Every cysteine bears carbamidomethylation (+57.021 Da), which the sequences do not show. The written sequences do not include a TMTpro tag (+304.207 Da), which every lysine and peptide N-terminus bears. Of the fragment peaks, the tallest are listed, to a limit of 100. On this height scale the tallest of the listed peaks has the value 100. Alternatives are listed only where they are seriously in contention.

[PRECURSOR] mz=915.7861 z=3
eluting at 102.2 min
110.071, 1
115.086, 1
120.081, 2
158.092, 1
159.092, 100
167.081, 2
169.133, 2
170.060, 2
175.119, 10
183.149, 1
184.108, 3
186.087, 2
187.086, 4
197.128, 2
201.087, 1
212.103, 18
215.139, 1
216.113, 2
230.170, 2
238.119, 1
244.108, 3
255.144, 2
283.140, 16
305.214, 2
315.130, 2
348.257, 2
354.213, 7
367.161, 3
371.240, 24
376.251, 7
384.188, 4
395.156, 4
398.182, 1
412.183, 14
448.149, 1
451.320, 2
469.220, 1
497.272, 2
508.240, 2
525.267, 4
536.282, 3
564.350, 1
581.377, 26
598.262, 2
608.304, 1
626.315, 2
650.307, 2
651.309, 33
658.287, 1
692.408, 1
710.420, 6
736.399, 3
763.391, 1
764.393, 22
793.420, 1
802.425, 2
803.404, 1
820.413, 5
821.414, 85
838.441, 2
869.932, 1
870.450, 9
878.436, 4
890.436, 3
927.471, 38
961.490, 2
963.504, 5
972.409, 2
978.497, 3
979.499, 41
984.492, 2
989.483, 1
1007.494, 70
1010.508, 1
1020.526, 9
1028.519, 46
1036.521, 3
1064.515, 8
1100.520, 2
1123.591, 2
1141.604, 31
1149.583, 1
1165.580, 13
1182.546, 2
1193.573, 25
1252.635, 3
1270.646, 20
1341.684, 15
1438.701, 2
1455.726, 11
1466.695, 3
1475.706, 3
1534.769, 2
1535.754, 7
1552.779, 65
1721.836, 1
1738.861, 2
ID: ACDLGWWPNAELTGCEPIPVR (0.99)
Chemical formula: C116[13C]7H186N30[15N]2O35S2
Matched intensity: 89%
Bonds covered: 18 of 20
Protein match: Metabotropic glutamate receptor 1 (Grm1, P23385)
Residues: 564-584
Annotated peaks:
ion	m/z
y1 +R	175.119
y3 +PV	371.240
y5 +PI	581.377
y6 +E	710.420
y7 +C	870.450
y8 +G	927.471
y9 +T	1028.519
y10 +L	1141.604
y11 +E	1270.646
y12 +A	1341.684
y13 +N	1455.726
y14 +P	1552.779
y15 +W	1738.861
y15(2+)	869.932
b1 +A	376.251
b2 +C	536.282
b3 +D	651.309
b4 +L	764.393
b5 +G	821.414
b6 +W	1007.494
b7 +W	1193.573
b10 +PNA	1475.706
y1-17	158.092
y3-17	354.213
y5-17	564.350
y6-18	692.408
y9-18	1010.508
y10-18	1123.591
y11-18	1252.635
y13-17	1438.701
y14-18	1534.769
y14-17	1535.754
y15-17	1721.836
b5-18	803.404
b6-18	989.483
a1	348.257
a4	736.399
a5	793.420
a6	979.499
a7	1165.580
internal PV-28	169.133
internal PN-28	184.108
internal NA	186.087
internal PV	197.128
internal AE	201.087
internal PN	212.103
internal LT	215.139
internal GW-28	216.113
internal GW	244.108
internal PNA	283.140
internal NAE	315.130
internal WPN	398.182
internal PNAE	412.183
internal TGCE	448.149
internal WPNA	469.220
internal PNAEL	525.267
internal PNAELT	626.315
immonium W	159.092
tag ion	305.214

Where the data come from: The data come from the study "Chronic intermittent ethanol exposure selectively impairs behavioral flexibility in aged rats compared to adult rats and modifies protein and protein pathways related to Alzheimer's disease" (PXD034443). The sample is from Rattus norvegicus. The sample: material: hippocampus; time: young adult (8 weeks old at start); tmt mix: ethanol gavage and water gavage rats; fraction: 1. Proteins were cut into peptides with trypsin. Run on Q Exactive HF.